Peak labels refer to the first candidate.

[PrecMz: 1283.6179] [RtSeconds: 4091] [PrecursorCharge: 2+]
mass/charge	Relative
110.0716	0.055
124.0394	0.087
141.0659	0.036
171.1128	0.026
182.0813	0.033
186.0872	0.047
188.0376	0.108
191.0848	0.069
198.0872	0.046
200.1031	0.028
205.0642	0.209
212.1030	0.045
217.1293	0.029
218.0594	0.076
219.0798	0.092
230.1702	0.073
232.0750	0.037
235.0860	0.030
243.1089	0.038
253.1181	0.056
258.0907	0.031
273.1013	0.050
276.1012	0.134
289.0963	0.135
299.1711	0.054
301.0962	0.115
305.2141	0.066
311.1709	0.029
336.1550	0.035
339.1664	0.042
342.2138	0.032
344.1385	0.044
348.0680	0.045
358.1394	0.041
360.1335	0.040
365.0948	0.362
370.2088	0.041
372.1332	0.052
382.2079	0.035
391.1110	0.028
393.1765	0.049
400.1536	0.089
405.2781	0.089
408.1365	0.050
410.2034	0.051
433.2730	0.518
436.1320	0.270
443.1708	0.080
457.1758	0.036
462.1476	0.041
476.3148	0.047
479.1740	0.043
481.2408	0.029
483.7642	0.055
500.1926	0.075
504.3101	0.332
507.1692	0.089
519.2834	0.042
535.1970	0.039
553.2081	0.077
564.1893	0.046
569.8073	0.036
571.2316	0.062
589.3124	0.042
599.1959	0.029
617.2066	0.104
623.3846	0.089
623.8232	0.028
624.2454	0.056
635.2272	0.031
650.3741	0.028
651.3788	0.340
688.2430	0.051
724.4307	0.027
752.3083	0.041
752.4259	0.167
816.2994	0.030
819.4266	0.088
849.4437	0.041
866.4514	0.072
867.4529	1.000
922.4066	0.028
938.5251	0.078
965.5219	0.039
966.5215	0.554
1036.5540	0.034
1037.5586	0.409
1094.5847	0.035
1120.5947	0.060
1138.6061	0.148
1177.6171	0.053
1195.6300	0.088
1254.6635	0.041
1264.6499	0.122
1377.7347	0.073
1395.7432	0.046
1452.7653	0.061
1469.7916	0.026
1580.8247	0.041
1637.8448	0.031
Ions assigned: b5 867.4529, b6 966.5215, b1 433.2730, b7 1037.5586, int C[Carbamidomethyl]GM[Oxidation] 365.0948, b3 651.3788, b2 504.3101, int AC[Carbamidomethyl]GM[Oxidation] 436.1320, int GM[Oxidation] 205.0642, b4 752.4259, b8 1138.6061, int AC[Carbamidomethyl]G 289.0963, int GM[Oxidation]A 276.1012, b10-H2O 1264.6499, y5 617.2066, int M[Oxidation]A 219.0798, a3 623.3846, a1 405.2781, y3 400.1536, b9 1195.6300, a6 938.5251, y5-CH4SO 553.2081, int C[Carbamidomethyl]G 218.0594, b11-H2O 1377.7347, int M[Oxidation]A-CO 191.0848, cleaved tag 305.2141, b12 1452.7653, b8-H2O 1120.5947, y2 253.1181, y6-CH4SO 624.2454, int LGQ 299.1711, b9-H2O 1177.6171, y6 688.2430, y4-CH4SO 393.1765, a2 476.3148, int GQ 186.0872, b11 1395.7432, b13 1580.8247, b5-H2O 849.4437, y8-CH4SO 752.3083, int GAAC[Carbamidomethyl] 360.1335, int GQG 243.1089, int AC[Carbamidomethyl] 232.0750, y4 457.1758, y3-CH4SO 336.1550, y1 182.0813, b14 1637.8448, y8 816.2994, y10-CH4SO 922.4066, int GAA 200.1031, a4 724.4307, int VA 171.1128
Best hit: [TMTpro]-QAFTDVATGSLGQGLGAAC[Carbamidomethyl]GM[Oxidation]AY - 0.99
Formula: C103[13C]7H173N27[15N]2O37S2 | Calculated monoisotopic mass: 2565.2164 Da | Bond coverage: 20 of 22 | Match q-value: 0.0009 | Protein match: Transketolase (TKT, P29401)

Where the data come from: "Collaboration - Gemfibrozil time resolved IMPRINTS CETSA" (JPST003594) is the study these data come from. Derived from Homo sapiens. The sample: strain: PC3; fraction: 12. The protein sample was treated with trypsin for digestion. Recorded with HCD fragmentation (instrument: Q Exactive).